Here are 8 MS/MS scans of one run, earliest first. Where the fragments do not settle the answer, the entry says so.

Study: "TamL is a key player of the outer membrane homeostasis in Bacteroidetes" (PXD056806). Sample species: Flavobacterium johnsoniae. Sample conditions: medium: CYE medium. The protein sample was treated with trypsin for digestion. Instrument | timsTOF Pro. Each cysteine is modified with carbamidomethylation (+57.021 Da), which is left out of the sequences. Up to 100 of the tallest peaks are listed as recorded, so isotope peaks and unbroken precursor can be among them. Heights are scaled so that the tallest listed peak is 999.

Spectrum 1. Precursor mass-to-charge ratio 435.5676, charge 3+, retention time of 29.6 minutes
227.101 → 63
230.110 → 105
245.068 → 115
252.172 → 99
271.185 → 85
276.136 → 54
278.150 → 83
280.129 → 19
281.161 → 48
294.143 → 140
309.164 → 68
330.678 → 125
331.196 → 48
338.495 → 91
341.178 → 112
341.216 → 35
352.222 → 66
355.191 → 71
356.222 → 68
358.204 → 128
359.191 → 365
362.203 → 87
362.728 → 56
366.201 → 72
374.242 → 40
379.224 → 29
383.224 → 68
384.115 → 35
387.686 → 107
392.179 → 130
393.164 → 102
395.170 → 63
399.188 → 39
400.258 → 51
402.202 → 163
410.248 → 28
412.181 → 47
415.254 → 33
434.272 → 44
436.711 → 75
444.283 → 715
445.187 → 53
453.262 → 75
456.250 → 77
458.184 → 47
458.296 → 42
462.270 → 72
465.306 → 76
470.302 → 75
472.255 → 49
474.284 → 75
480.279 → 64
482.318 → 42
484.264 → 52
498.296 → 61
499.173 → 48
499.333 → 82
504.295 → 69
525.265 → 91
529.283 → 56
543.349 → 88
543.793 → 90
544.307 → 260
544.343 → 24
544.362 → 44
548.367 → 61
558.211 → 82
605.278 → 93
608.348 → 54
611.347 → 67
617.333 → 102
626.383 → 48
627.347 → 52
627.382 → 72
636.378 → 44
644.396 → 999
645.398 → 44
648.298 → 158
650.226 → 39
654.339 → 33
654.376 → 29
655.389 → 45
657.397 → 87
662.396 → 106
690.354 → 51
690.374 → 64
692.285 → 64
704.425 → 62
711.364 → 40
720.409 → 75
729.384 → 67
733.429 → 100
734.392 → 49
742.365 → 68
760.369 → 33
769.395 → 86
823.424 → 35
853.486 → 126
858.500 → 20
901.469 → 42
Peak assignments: 230.110 = y2, 276.136 = b3, 341.178 = y3-NH3, 358.204 = y3, 529.283 = b10-H2O^2, 543.793 = y10^2, 544.307 = y5, 617.333 = y11^2, 648.298 = b6, 657.397 = y6, 769.395 = y7-NH3, 901.469 = y8
Proposed peptide: AFGKDEISVKPN, probability 85%
Mods: none
Share of listed intensity explained: 14%
From protein: Multifunctional fusion protein (fabZ, A0A1M5SPV4)
Measured neutral mass: 1303.681 Da

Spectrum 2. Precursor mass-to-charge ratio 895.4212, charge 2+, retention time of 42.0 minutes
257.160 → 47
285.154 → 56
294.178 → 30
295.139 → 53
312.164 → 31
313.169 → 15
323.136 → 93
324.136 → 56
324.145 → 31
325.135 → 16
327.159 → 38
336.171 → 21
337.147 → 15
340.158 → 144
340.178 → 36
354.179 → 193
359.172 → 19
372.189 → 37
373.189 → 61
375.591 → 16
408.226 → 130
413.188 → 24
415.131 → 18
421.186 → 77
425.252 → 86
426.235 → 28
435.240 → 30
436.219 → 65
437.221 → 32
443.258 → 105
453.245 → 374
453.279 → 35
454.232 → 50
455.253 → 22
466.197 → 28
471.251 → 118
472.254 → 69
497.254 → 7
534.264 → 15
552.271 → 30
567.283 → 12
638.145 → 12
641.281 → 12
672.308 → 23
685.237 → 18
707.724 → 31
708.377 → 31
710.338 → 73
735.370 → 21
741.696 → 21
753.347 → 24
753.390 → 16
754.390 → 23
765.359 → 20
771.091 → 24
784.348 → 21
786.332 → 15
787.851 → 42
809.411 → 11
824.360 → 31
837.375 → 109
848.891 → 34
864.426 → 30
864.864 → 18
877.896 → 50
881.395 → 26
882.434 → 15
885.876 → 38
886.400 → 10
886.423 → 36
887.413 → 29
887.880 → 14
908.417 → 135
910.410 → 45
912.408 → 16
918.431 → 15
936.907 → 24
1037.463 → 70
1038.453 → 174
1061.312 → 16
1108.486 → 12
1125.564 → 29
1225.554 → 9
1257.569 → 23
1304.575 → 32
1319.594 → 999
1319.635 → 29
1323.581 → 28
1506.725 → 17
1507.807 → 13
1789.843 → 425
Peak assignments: 257.160 = a3, 285.154 = b3, 354.179 = b4-H2O, 372.189 = b4, 421.186 = y3, 443.258 = a5, 453.245 = b5-H2O, 454.232 = b5-NH3, 471.251 = b5, 472.254 = b5 iso1, 534.264 = y4, 735.370 = b8-H2O, 753.347 = y14^2, 753.390 = b8, 837.375 = y7, 864.426 = b9-H2O, 882.434 = b9, 886.423 = parent-H2O^2, 908.417 = y8, 1037.463 = y9, 1108.486 = y10, 1319.594 = y12, 1789.843 = parent
Proposed peptide: GNISVPNAEASTDINCK, probability 99%
Mods: only the fixed ones
Share of listed intensity explained: 57%
From protein: Adhesin domain-containing protein (SAMN05444388_115105, A0A1M5V2C2)
Measured neutral mass: 1788.828 Da

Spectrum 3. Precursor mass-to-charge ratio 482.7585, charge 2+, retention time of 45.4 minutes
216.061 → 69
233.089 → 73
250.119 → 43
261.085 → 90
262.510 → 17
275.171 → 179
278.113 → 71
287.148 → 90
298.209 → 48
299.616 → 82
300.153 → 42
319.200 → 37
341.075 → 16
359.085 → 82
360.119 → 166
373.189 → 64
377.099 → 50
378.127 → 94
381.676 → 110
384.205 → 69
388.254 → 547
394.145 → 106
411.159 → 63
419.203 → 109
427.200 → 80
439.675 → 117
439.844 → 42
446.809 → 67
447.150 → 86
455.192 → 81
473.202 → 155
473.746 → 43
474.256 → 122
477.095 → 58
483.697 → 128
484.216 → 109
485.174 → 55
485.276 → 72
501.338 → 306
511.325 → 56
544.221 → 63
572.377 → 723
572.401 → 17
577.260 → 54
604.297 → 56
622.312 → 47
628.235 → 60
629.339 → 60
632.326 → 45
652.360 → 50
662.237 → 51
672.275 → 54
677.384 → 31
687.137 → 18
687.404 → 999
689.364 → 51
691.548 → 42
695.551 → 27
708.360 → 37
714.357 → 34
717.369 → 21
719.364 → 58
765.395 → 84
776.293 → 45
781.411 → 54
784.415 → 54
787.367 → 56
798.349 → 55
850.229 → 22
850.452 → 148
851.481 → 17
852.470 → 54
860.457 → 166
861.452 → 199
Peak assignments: 250.119 = a2, 261.085 = b2-NH3, 275.171 = y3, 278.113 = b2, 300.153 = DAI internal, 388.254 = y4, 447.150 = b4-NH3, 473.746 = parent-H2O^2, 501.338 = y5, 572.377 = y6, 577.260 = b5, 687.404 = y7
Proposed peptide: NYDAIIAGK, probability 99%
Mods: none
Share of listed intensity explained: 43%
Measured neutral mass: 963.502 Da

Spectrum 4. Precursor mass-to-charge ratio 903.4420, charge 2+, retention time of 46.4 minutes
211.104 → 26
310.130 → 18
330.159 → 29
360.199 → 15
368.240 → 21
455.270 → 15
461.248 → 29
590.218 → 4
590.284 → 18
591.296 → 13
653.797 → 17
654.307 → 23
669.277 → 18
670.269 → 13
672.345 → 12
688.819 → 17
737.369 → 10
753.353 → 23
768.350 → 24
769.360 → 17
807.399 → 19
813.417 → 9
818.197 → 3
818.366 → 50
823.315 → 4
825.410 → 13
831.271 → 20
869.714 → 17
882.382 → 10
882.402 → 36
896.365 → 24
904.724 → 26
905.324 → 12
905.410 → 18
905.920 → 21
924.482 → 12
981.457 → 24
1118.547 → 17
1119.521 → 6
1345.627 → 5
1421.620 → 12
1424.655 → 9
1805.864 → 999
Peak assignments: 360.199 = y3, 461.248 = y4, 590.284 = y5, 653.797 = y11^2, 753.353 = y6, 807.399 = b8-H2O, 825.410 = b8, 882.402 = y7, 924.482 = b9, 981.457 = y8, 1345.627 = b12, 1421.620 = y12, 1805.864 = parent
Proposed peptide: GITIN(deam)TSHVEYETANR, probability 85%
Mods: deamidation on N5
Share of listed intensity explained: 71%
From protein: Elongation factor Tu (tuf, A5FIJ9)
Measured neutral mass: 1804.869 Da

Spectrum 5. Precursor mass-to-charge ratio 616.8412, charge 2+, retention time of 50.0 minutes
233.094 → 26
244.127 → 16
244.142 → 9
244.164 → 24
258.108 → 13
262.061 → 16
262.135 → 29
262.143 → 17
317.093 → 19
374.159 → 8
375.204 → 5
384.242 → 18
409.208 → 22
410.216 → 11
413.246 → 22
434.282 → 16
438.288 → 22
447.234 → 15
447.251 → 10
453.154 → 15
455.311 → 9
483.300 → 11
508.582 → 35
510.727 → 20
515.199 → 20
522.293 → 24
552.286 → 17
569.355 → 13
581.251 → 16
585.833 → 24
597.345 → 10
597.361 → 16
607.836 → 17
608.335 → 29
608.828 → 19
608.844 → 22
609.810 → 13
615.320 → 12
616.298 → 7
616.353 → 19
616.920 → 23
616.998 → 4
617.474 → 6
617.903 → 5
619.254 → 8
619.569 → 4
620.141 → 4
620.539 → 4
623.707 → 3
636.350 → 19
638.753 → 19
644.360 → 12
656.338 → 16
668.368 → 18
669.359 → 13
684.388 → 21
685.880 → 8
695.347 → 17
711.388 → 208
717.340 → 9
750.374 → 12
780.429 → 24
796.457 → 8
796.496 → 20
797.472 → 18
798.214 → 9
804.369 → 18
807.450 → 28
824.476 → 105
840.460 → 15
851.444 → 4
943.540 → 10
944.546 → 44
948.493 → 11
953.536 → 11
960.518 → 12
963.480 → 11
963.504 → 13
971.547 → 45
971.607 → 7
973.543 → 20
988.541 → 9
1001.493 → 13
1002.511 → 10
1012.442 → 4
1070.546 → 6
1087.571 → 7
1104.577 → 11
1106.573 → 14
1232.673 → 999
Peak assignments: 244.127 = y2-H2O, 262.143 = y2, 375.204 = NLF internal, 384.242 = b3, 409.208 = y3, 410.216 = y3 iso1, 455.311 = a4, 483.300 = b4, 522.293 = y4, 569.355 = a5, 597.345 = b5, 607.836 = parent-H2O^2, 608.335 = parent-NH3^2, 711.388 = b6, 750.374 = y6, 807.450 = b7-NH3, 824.476 = b7, 953.536 = b8-H2O, 963.480 = y8, 971.547 = b8, 1232.673 = parent
Proposed peptide: RLNVNNLFDK, probability 99%
Mods: none
Share of listed intensity explained: 62%
Measured neutral mass: 1231.668 Da

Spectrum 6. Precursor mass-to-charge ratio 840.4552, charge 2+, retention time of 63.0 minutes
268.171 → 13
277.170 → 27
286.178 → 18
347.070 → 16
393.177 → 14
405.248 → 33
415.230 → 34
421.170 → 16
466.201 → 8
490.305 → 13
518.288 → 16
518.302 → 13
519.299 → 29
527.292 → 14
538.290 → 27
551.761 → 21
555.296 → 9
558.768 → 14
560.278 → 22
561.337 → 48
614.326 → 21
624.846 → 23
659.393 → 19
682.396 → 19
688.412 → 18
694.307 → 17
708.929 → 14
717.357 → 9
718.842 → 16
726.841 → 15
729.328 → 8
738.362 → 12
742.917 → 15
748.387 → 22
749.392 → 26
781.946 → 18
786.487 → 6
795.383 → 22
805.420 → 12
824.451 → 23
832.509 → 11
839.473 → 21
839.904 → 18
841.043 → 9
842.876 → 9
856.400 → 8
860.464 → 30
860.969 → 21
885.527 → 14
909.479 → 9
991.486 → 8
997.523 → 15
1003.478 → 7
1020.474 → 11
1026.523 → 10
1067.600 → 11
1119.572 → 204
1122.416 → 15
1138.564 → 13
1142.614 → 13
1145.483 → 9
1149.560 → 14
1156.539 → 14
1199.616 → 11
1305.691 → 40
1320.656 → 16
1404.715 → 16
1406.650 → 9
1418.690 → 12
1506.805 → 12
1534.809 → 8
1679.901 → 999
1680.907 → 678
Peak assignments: 286.178 = b3, 415.230 = b4-H2O, 421.170 = GEAY internal, 527.292 = b10-H2O^2, 538.290 = y4, 560.278 = y10^2, 561.337 = b5, 738.362 = y6, 748.387 = y13^2, 795.383 = y7, 885.527 = b8, 1119.572 = y10, 1142.614 = b11, 1305.691 = b12, 1679.901 = parent, 1680.907 = parent iso1
Proposed peptide: ALTFKPQVGEAYEVK, probability 99%
Mods: none
Share of listed intensity explained: 72%
From protein: Polyribonucleotide nucleotidyltransferase (pnp, A5FJZ1)
Measured neutral mass: 1678.896 Da

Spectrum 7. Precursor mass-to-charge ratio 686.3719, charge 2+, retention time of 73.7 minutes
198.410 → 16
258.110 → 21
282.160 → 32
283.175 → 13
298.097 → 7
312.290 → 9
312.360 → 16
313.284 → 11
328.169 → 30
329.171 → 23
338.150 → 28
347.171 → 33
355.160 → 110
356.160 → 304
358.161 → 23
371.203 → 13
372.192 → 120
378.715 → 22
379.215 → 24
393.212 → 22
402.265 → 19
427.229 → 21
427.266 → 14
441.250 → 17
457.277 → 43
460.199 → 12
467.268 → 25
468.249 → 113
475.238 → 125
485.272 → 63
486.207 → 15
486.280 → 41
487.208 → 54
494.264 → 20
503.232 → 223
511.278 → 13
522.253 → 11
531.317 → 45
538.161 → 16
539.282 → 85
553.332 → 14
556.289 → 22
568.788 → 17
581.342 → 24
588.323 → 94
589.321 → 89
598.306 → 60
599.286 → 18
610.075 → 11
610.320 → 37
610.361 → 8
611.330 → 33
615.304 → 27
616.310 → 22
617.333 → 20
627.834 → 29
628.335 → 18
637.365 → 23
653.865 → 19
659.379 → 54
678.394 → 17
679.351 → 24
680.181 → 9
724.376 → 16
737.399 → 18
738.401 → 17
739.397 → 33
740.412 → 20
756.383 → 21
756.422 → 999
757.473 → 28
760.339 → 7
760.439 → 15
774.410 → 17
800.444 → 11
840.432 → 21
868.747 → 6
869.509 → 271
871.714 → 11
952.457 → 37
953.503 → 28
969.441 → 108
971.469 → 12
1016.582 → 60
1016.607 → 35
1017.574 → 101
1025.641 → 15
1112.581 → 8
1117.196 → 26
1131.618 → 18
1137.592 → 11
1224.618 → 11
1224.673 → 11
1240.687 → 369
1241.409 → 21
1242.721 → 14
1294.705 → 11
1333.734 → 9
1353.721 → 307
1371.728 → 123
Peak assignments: 258.110 = QE internal, 328.169 = a3, 338.150 = b3-H2O, 355.160 = PQE internal, 356.160 = b3, 372.192 = Q(-nh3)IF internal, 378.715 = y7^2, 402.265 = y4, 475.238 = a4, 485.272 = Q(-nh3)IFL internal, 486.207 = b4-NH3, 486.280 = Q(-nh3)IFL internal iso1, 503.232 = b4, 531.317 = y5, 539.282 = PQELA internal, 598.306 = b5-H2O, 599.286 = b5-NH3, 610.320 = PQELAA internal, 659.379 = y6, 739.397 = y7-NH3, 756.422 = y7, 869.509 = y8, 952.457 = b8-H2O, 1016.582 = y9, 1240.687 = y11, 1371.728 = parent
Proposed peptide: MQ(-nh3)IFLPQELAAK, probability 65%
Measured neutral mass: 1370.729 Da

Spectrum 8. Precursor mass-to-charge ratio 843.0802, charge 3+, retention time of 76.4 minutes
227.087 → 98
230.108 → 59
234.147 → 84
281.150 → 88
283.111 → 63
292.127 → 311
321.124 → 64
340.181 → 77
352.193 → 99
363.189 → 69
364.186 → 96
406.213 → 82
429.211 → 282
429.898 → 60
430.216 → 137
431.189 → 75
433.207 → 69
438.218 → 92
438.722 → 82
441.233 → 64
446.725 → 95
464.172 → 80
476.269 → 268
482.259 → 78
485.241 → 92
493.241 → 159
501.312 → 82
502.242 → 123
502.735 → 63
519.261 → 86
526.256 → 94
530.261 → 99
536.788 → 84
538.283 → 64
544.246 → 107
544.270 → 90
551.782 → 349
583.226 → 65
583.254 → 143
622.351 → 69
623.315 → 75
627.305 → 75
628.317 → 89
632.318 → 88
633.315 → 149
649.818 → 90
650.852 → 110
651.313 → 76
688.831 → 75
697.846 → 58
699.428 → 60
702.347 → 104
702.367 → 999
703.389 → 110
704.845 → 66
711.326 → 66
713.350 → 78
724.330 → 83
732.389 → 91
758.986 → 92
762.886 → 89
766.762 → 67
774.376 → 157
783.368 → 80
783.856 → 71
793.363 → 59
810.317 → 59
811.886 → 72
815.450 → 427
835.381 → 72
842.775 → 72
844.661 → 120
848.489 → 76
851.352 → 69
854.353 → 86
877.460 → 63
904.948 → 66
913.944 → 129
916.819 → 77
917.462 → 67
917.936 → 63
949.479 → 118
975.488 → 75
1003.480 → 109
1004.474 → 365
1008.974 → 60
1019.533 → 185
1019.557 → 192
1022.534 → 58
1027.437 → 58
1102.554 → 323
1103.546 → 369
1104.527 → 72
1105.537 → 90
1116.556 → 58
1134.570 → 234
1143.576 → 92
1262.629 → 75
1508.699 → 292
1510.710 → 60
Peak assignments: 234.147 = y2, 363.189 = y3, 433.207 = N(deam)GFL internal, 476.269 = y4, 526.256 = b6, 623.315 = y11-NH3^2, 627.305 = b7, 702.367 = y6, 704.845 = y12-NH3^2, 713.350 = y12^2, 762.886 = y13^2, 774.376 = b8, 815.450 = y7, 975.488 = a10, 1003.480 = b10, 1019.533 = y9, 1102.554 = b11, 1116.556 = y10-H2O, 1134.570 = y10, 1262.629 = y11, 1508.699 = b14
Proposed peptide: LPNGSGTFTQVYQN(deam)GFLPEIESK, probability 99%
Mods: deamidation on N14
Share of listed intensity explained: 33%
From protein: Iron complex outermembrane recepter protein (SAMN05444388_101451, A0A1M5GK54)
Measured neutral mass: 2526.219 Da